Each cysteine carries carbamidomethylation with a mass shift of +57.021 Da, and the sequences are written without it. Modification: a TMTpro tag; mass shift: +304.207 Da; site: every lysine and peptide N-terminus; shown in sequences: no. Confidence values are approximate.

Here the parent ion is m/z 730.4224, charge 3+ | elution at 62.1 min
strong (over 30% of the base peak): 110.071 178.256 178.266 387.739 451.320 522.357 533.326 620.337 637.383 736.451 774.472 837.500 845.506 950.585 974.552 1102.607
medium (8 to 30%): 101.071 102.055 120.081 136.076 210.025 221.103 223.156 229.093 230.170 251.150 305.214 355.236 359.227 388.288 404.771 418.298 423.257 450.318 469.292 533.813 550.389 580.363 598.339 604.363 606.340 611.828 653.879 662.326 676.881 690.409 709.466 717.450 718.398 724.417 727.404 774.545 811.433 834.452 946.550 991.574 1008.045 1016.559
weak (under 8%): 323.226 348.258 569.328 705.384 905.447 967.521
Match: LDALGAEQHLTVDAK
How sure: confident
Chemical formula: C84[13C]14H163N21[15N]4O30 | Theoretical neutral mass: 2188.2349 Da | Mass error: +4.8 ppm | Share of listed intensity explained: 65% | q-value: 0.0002 | From protein: ADP-sugar pyrophosphatase (Nudt5, Q9JKX6) | Location: 181-195 | Precursor neutral mass: 2188.245 Da | Order taken from the database: none
Assignments: 101.071 (immonium Q), 102.055 (immonium E), 110.071 (immonium H), 223.156 (internal HL-CO), 251.150 (internal HL), 305.214 (cleaved tag), 418.298 (b1), 451.320 (y1), 522.357 (y2), 533.326 (b2), 604.363 (b3), 611.828 (b9-NH3++), 620.337 (b9++), 637.383 (y3), 676.881 (b10++), 717.450 (b4), 718.398 (b11-H2O++), 724.417 (parent-H2O+++), 727.404 (b11++), 736.451 (y4), 774.472 (b5), 834.452 (b13++), 837.500 (y5), 845.506 (b6), 946.550 (a7), 950.585 (y6), 974.552 (b7), 1102.607 (b8)

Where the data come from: The sample was sourced from Mus musculus. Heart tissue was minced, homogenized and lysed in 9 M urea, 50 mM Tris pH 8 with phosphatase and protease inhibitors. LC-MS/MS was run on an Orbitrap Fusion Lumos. The sample: material: heart. Protease used: trypsin. Acquisition details: instrument Orbitrap Fusion Lumos, fragmentation HCD.